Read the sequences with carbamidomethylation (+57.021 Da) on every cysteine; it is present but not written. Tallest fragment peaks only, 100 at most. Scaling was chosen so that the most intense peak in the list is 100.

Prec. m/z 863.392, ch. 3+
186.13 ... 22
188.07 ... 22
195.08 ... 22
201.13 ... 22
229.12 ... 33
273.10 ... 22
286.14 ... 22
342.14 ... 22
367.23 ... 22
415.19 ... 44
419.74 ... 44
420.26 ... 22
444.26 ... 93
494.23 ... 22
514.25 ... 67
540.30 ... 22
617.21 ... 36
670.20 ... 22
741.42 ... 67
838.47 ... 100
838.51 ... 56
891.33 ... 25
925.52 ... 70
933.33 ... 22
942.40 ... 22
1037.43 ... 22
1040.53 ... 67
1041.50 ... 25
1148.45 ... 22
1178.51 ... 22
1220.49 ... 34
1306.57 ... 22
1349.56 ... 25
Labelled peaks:
444.26 → y4
741.42 → y7
838.47 → y8
419.74 → y8^2+
925.52 → y9
1040.53 → y10
229.12 → b2
286.14 → b3
415.19 → b4
514.25 → b5
1148.45 → b11
201.13 → a2
Call: DLGEVSGDSCQASNQDSPPSIPTAR [fairly high]
Monoisotopic mass: 2587.1456 Da
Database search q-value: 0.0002
Source protein: Outer membrane lipoprotein RcsF (rcsF, P69411)
Residues: 65-89

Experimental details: Species: Escherichia coli. The sample: extract: phosphopeptide enrichment. Proteolysis was carried out with trypsin. The instrument used was TripleTOF 5600.